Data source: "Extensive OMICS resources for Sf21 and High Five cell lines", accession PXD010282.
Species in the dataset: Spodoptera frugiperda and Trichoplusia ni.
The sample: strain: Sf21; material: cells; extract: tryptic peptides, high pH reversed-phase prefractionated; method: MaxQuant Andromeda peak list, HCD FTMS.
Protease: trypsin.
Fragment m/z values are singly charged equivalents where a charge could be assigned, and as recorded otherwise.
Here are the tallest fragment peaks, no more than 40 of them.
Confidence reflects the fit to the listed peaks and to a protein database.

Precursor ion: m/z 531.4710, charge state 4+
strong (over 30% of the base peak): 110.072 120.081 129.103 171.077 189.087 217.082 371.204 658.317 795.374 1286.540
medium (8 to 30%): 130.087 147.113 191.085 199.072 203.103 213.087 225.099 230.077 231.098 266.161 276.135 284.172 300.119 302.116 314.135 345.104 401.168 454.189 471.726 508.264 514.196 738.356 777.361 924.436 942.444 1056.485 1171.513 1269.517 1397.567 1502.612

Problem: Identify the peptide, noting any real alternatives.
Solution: MSTETASEDDNFGTEHSHK
Confidence: firm
Lower-ranked matches: none

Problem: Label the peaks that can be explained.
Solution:
147.113,y1
284.172,y2
371.204,y3
508.264,y4
738.356,y6
795.374,y7
942.444,y8
471.726,y8^2+
1056.485,y9
1171.513,y10
1286.540,y11
1502.612,y13
129.103,y1-18
130.087,y1-17
266.161,y2-18
777.361,y7-18
924.436,y8-18
1269.517,y11-17
1397.567,y12-18
302.116,b3-18
191.085,a2
171.077,int ST-18
189.087,int ST
199.072,int SE-18
203.103,int TE-28
213.087,int TE-18
217.082,int SE
225.099,int HS
230.077,int DN
231.098,int TE
345.104,int DDN
110.072,imm(H)
120.081,imm(F)

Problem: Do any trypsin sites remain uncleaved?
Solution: No site was missed.

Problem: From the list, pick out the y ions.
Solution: y1, y2, y3, y4, y6, y7, y8, y9, y10, y11 and y13.